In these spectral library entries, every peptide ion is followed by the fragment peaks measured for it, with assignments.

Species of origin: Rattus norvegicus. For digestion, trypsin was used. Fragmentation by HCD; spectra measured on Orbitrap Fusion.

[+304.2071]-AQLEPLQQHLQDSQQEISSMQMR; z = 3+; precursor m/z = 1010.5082
746.437; 999 b4
173.500; 657
748.460; 339
739.322; 290 y6
1324.598; 289 y11
689.416; 281
339.203; 280 int PLQ
956.573; 268 b6
1567.683; 265 y13
635.375; 260
675.378; 243 b9++
617.394; 237 b3
376.252; 234 b1
504.310; 231 b2
1084.633; 223 b7
404.283; 219
861.544; 196
451.320; 194
305.214; 193 tag ion
634.373; 191
175.119; 176 y1
853.463; 168 b12++
1439.625; 154 y12
1212.688; 150 b8
852.409; 145 y7
467.261; 144 int PLQQ
230.170; 140
661.381; 138
731.919; 135 b10++
1109.505; 134 y9
652.290; 126 y5
653.381; 111
981.447; 109 y8
223.156; 108
428.262; 105
618.377; 102
718.444; 92 a4
434.218; 91 y3
909.418; 90 y15++
1143.046; 88
Certainty: 0.99

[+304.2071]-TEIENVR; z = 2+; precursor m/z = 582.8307
175.119; 999 y1
1009.536; 961
1004.517; 936
1008.532; 876
1007.528; 640
388.230; 599 y3
535.305; 569 b2
630.357; 467 y5
648.389; 416 b3
777.431; 350 b4
1003.518; 327
891.474; 327 b5
992.513; 252
371.204; 234 y3-NH3
987.494; 198
274.187; 195 y2
158.092; 176 y1-NH3
257.161; 162 y2-NH3
986.493; 157
991.509; 149
406.262; 135 b1
989.502; 132
186.124; 127 int NV-CO
173.499; 123
230.170; 120
935.491; 112
357.177; 95 int IEN
517.273; 91 y4
573.826; 86 prec-H2O++
1034.520; 85
244.093; 84 int EN
1036.527; 80
214.119; 70 int NV
142.098; 69
759.399; 66 y6
226.082; 66 int EN-H2O
620.394; 66 a3
305.214; 63 tag ion
243.134; 63 int EI
860.447; 63
Certainty: 0.99

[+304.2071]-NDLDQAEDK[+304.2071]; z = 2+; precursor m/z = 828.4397
451.320; 999 y1
534.284; 990 b2
762.395; 981 b4
230.170; 672
305.215; 458 tag ion
890.454; 352 b5
566.347; 341 y2
1501.755; 314
1500.755; 311
419.258; 310 b1
1495.738; 308
1205.560; 297 b8
894.485; 292 y5
695.389; 288 y3
233.180; 274
647.368; 258 b3
1499.752; 257
961.491; 243 b6
766.426; 234 y4
877.459; 222 y5-NH3
1498.747; 211
388.288; 193
1122.596; 182 y7
1090.533; 170 b7
1009.511; 167 y6
1494.737; 149
232.177; 132
819.928; 115 prec-NH3++
876.474; 100 y5-H2O
1351.668; 97
173.502; 96
862.458; 88 a5
1426.711; 84
1483.739; 83
1481.729; 80
391.262; 76 a1
562.316; 76
433.273; 72
173.150; 69
819.435; 65 prec-H2O++
Certainty: 0.99

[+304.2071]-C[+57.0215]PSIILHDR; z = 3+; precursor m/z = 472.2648
465.245; 999 b1
175.119; 493 y1
540.289; 393 y4
653.373; 350 y5
649.330; 343 b3
427.205; 291 y3
631.319; 240 b3-H2O
157.097; 188 int PS-CO
322.241; 188
437.250; 175 a1
251.150; 147 int LH
410.178; 140 y3-NH3
214.106; 136 y3++
253.093; 134 int HD
374.236; 123
290.146; 115 y2
762.414; 113 b4
621.335; 97 a3
305.215; 96 tag ion
766.457; 93 y6
167.082; 88 int PS-H2O
734.419; 77 a4
316.163; 77
507.256; 65
364.235; 60 int ILH
199.181; 57
523.263; 57 y4-NH3
325.169; 56
853.489; 49 y7
185.092; 46 int PS
366.177; 46 int LHD
219.129; 45
270.648; 43 y4++
367.173; 41
270.120; 39
158.093; 38 y1-NH3
950.541; 38 y8
234.124; 37
273.120; 37 y2-NH3
223.156; 34 int LH-CO
Certainty: 0.99

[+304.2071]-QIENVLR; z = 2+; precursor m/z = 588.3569
175.119; 999 y1
1020.588; 996
1015.570; 920
1018.581; 723
789.442; 499 b4
501.314; 460 y4
1014.571; 456
433.273; 411 b1
675.399; 273 b3
546.357; 249 b2
888.511; 226 b5
271.176; 188 y2-NH3
1003.564; 154
158.092; 151 y1-NH3
998.546; 145
946.544; 139
743.441; 126 y6
484.288; 124 y4-NH3
230.170; 122
288.203; 111 y2
997.544; 104
244.093; 95 int EN
1002.560; 95
357.177; 92 int IEN
1001.556; 90
405.278; 88 a1
387.272; 83 y3
305.215; 82 tag ion
1000.555; 81
173.499; 80
630.357; 79 y5
156.113; 77
860.515; 76 a5
456.245; 66 int IENV
1044.568; 65
322.241; 60
233.180; 56
1048.583; 55
1046.578; 55
451.320; 54
Certainty: 0.99

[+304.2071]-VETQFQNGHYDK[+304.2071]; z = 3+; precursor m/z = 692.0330
729.410; 999 y3
451.320; 945 y1
566.347; 860 y2
762.432; 816 b4
404.283; 679 b1
533.326; 651 b2
120.081; 542 imm. F
305.214; 478 tag ion
230.170; 394
634.373; 389 b3
433.738; 329 y4++
909.501; 309 b5
195.088; 303 int GH
173.501; 249
376.288; 232 a1
167.093; 193 int GH-CO
388.288; 193
734.437; 180 a4
651.336; 173
1037.556; 166 b6
273.135; 162 int HY-CO
744.421; 155 b4-H2O
866.468; 155 y4
650.834; 147
308.685; 145
1208.623; 145 b8
960.487; 142
175.119; 142
923.491; 142 y5
616.363; 141 b3-H2O
233.180; 138
230.114; 121 int TQ
651.400; 115
659.848; 113
881.506; 112 a5
276.134; 108 int QF
309.131; 106 int NGH
659.346; 103
301.130; 98 int HY
232.177; 97
Certainty: 0.99